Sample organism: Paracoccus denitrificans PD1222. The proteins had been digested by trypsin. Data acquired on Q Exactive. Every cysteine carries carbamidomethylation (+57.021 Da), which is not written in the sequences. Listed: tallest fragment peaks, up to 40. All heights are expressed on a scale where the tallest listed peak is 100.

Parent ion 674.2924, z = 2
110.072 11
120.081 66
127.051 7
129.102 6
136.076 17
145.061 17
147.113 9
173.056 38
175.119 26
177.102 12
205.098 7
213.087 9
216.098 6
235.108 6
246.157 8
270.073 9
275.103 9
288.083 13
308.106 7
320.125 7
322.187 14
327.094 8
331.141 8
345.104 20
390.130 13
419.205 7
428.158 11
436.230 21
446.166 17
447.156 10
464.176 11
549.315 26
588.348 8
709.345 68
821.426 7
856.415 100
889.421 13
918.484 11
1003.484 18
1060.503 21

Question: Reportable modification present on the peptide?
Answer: No, nothing to report.

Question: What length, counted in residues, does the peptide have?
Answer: Its length is 11 residues.

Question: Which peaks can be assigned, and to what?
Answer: 175.119 = y1 +R | 322.187 = y2 +F | 436.230 = y3 +N | 549.315 = y4 +L | 709.345 = y5 +C | 856.415 = y6 +F | 1003.484 = y7 +F | 1060.503 = y8 +G | 173.056 = b2 +DG | 288.083 = b3 +D | 345.104 = b4 +G | 419.205 = y3-17 | 270.073 = b3-18 | 327.094 = b4-18 | 145.061 = a2 | 177.102 = GF-28 internal | 205.098 = GF internal | 308.106 = FC internal | 320.125 = DGF internal | 120.081 = imm. F

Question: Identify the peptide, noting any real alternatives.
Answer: DGDGFFCLNFR
Certainty: high, 99%
Could also be: none found

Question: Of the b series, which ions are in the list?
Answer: b2, b3 and b4.

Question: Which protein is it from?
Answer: 2,3-bisphosphoglycerate-independent phosphoglycerate mutase (gpmI, A1B4Z9), residues 244 to 254.

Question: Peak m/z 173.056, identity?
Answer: mz=173.056; ion=b2; description=the first 2 residues (DG), charge 1+

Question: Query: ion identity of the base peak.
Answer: At m/z 856.415: y6, corresponding to the last 6 residues (FCLNFR), charge 1+.